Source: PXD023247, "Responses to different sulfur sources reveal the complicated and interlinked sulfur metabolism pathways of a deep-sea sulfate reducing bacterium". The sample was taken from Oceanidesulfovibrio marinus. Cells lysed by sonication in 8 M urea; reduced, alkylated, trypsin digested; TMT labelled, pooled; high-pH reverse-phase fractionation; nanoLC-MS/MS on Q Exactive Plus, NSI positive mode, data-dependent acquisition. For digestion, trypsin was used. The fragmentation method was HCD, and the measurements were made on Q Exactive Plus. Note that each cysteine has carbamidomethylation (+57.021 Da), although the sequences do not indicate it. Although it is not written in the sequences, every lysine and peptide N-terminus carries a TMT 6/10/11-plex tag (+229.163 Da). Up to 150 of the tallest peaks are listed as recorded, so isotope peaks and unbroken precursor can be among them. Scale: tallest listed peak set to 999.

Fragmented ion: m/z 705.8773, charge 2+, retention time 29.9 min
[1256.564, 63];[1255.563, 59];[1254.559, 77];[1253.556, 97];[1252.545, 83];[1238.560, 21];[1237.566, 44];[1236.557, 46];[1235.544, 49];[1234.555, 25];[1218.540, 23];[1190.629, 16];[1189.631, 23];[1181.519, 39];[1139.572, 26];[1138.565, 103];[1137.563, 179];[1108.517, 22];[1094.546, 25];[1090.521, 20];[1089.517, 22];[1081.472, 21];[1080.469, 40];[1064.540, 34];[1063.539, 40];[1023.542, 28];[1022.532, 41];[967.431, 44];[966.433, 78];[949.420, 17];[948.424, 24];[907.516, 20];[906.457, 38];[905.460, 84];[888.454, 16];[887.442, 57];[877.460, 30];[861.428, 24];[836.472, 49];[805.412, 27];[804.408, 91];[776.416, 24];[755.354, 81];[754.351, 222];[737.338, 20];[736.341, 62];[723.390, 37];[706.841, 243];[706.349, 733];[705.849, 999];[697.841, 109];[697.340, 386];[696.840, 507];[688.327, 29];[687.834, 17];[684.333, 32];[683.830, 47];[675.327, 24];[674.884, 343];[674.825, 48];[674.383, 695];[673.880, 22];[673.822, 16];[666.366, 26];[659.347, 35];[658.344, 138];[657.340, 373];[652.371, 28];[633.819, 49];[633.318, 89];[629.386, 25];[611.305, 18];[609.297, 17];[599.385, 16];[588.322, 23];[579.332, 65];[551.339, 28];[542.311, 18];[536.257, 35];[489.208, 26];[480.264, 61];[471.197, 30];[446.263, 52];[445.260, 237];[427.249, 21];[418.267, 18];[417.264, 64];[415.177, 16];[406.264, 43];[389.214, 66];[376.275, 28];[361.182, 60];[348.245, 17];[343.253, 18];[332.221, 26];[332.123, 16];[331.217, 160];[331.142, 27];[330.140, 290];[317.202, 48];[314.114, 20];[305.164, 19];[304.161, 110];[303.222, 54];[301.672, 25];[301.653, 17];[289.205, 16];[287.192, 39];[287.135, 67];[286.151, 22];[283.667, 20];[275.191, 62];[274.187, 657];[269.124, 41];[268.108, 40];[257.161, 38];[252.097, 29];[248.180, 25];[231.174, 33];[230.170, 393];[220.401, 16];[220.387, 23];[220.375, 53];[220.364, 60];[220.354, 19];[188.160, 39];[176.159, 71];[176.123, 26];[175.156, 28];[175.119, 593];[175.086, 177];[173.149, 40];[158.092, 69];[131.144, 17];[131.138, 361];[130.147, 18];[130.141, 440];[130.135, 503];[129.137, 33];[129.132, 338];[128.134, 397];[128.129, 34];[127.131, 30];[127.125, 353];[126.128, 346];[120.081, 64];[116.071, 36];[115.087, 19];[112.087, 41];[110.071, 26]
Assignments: 112.087: immonium R-NH3 | 126.128: tag reporter | 127.125: tag reporter | 127.131: tag reporter | 128.129: tag reporter | 128.134: tag reporter | 129.132: tag reporter | 129.137: tag reporter | 130.135: tag reporter | 130.141: tag reporter | 130.147: tag reporter | 131.138: tag reporter | 131.144: tag reporter | 158.092: y1-NH3 | 175.119: y1 | 176.123: y1 13C | 230.170: tag ion | 231.174: tag ion 13C | 257.161: y2-NH3 | 274.187: y2 | 275.191: y2 13C | 289.205: a1 | 317.202: b1 | 389.214: y3 | 480.264: b2 | 551.339: a3 | 579.332: b3 | 666.366: b4 | 723.390: b5 | 836.472: b6 | 907.516: b7 | 1022.532: b8 | 1023.542: b8 13C | 1094.546: y10 | 1137.563: b9 | 1138.565: b9 13C | 1139.572: b9 13C2
Hits:
1) SYVSGLADN[Deamidated]VR	99%
Formula: C58[13C]4H100N15[15N]O21
Monoisotopic mass: 1409.7353 Da
Error: +3.3 ppm
Explained intensity: 38%
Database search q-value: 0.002
Protein: Sec translocon accessory complex subunit YajC (yajC, A0A6P1ZHS1)
Residues: 99-109
Measured neutral mass: 1409.740 Da